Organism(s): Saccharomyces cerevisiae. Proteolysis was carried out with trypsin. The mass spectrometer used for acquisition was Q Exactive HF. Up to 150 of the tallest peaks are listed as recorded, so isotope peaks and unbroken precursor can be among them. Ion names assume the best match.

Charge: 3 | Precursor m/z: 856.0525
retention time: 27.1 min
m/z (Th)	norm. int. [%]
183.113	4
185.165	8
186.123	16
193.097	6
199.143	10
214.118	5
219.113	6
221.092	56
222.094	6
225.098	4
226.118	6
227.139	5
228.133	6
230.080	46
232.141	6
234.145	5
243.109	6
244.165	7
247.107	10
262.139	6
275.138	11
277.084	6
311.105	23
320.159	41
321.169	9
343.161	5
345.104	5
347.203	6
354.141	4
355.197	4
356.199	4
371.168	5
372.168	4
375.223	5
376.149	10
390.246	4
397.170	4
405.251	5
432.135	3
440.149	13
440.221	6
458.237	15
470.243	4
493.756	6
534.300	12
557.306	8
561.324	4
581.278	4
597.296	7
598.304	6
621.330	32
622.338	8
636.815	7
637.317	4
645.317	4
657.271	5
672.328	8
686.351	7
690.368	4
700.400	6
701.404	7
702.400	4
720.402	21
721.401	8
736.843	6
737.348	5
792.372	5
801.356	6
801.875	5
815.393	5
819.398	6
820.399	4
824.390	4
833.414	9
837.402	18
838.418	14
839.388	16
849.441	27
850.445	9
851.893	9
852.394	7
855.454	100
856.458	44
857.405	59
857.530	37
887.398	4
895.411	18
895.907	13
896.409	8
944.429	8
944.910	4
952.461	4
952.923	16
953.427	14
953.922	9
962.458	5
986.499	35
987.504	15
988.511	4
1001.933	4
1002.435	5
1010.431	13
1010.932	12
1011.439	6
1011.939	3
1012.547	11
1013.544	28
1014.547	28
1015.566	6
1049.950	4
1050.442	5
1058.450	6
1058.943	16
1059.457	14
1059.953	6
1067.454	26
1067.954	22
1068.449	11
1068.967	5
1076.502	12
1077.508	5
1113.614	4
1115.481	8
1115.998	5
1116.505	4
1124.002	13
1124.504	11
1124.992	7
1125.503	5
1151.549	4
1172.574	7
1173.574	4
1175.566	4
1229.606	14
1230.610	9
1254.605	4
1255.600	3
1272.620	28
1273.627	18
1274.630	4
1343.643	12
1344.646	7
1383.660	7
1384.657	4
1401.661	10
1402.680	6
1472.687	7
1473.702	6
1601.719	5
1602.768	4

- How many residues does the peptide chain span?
  It has 23 residues.

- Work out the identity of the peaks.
  193.10 = a2, 221.09 = b2, 222.09 = b2+i, 228.13 = int IN, 320.16 = b3, 343.16 = int IND, 345.10 = int NDD, 390.25 = y3, 432.14 = int NDDS, 493.76 = y9²⁺, 534.30 = y5, 621.33 = y6, 622.34 = y6+i, 672.33 = y12²⁺, 720.40 = y7, 721.40 = y7+i, 736.84 = y13²⁺, 737.35 = y13²⁺+i, 792.37 = y14-H2O²⁺, 801.36 = y14²⁺, 849.44 = y8, 850.45 = y8+i, 851.89 = y15²⁺, 852.39 = y15²⁺+i, 895.41 = y16²⁺, 895.91 = y16²⁺+i, 896.41 = y16²⁺+2i, 952.92 = y17²⁺, 953.43 = y17²⁺+i, 953.92 = y17²⁺+2i, 986.50 = y9, 987.50 = y9+i, 988.51 = y9+2i, 1001.93 = y18-NH3²⁺, 1002.44 = y18-NH3²⁺+i, 1010.43 = y18²⁺, 1010.93 = y18²⁺+i, 1011.44 = y18²⁺+2i, 1011.94 = y18²⁺+3i, 1058.45 = y19-H2O²⁺, 1058.94 = y19-NH3²⁺, 1067.45 = y19²⁺, 1067.95 = y19²⁺+i, 1068.45 = y19²⁺+2i, 1115.48 = y20-NH3²⁺, 1124.00 = y20²⁺, 1124.50 = y20²⁺+i, 1172.57 = y10, 1173.57 = y10+i, 1229.61 = y11, 1230.61 = y11+i, 1343.64 = y12, 1344.65 = y12+i, 1472.69 = y13, 1473.70 = y13+i, 1601.72 = y14

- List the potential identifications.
  YGVINDDSTEENGWHEVSGSSKR (secure, 99%)

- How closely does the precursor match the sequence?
  The calculated m/z is 856.0529, so the error is -0.4 ppm.

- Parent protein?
  Ubiquitin carboxyl-terminal hydrolase 3 (UBP3, Q01477), residues 656 to 678.

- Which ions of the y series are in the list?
  y3, y5, y6, y7, y8, y9, y10, y11, y12, y13, y14, y15, y16, y17, y18, y19 and y20.

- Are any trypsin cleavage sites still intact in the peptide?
  The chain stayed uncut after K22, which makes 1.